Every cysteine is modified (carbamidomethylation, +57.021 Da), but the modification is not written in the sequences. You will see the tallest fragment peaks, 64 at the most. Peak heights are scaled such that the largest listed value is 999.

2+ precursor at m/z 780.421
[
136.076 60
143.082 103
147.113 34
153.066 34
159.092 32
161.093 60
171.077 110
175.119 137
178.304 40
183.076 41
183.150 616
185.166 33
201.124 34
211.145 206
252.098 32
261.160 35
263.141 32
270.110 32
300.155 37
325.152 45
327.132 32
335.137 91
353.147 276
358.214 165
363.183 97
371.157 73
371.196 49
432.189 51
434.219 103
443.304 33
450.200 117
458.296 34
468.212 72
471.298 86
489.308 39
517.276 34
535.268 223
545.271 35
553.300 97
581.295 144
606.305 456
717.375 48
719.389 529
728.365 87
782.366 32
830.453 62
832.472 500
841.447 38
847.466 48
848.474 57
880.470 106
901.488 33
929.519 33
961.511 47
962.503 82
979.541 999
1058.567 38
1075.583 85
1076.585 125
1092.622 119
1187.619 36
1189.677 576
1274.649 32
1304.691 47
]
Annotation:
  175.12 y1 +R
  363.18 y3 +GM
  434.22 y4 +A
  535.27 y5 +T
  606.31 y6 +A
  719.39 y7 +L
  832.47 y8 +L
  979.54 y9 +F
  1092.62 y10 +I
  1189.68 y11 +P
  183.08 b2 +[-17.0265]-QA
  270.11 b3 +S
  371.16 b4 +T
  468.21 b5 +P
  581.30 b6 +I
  728.37 b7 +F
  841.45 b8 +L
  252.10 b3-H2O
  353.15 b4-H2O
  450.20 b5-H2O
  553.30 a6
  183.15 int. PI-CO
  211.15 int. PI
  261.16 int. IF
  358.21 int. PIF
  471.30 int. PIFL
Likeliest peptide: [-17.0265]-QASTPIFLLATAGMR, almost certain
PTMs: cyclisation to pyroglutamate on the N-terminus
Theoretical neutral mass: 1558.8177 Da
Intensity explained: 75%
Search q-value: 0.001
Residues whose order the peaks leave open: Q1-A2, G13-M14

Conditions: Sample details: organism: Colpophyllia natans; material: coral nubbin (tissue with skeleton). The digesting enzyme was trypsin. Instrument: Orbitrap Fusion Lumos.